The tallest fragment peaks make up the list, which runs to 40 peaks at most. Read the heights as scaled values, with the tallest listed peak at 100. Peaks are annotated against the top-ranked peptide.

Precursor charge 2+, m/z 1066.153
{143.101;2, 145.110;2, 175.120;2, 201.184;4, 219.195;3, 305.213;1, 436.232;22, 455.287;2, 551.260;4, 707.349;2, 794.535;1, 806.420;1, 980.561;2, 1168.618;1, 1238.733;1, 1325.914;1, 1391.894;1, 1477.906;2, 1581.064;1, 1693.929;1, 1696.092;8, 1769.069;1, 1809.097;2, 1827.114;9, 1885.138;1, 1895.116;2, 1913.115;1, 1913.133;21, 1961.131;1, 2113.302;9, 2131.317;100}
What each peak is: y1 at 175.120 | y4 at 436.232 | y5 at 551.260 | y7 at 707.349 | y8 at 806.420 | y9 at 1238.733 | b2 at 794.535 | b4 at 1325.914 | b7 at 1581.064 | b8 at 1696.092 | precursor at 2131.317 | cleaved tag at 305.213
Proposed peptide: (+304.21)-GK(+304.21)VK(+304.21)VGVN(+0.98)GFGR (confidence 99%)
Calculated mass: 2130.3041 Da | Matched intensity: 69% | Bonds covered: 7 of 11 | Protein match: Glyceraldehyde-3-phosphate dehydrogenase (GAPDH, P04406) | Precursor neutral mass: 2130.291 Da | Order not shown by the fragments: G1-K2, G6-V7, G9-G11

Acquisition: Origin (species): Homo sapiens. Recorded for this sample: material: wound scraping; clinical group: neuropathic diabetic foot ulcer. Protein cleavage by trypsin. MS instrument: Q Exactive. Fragments with a clear isotope pattern were recalculated as singly charged ions.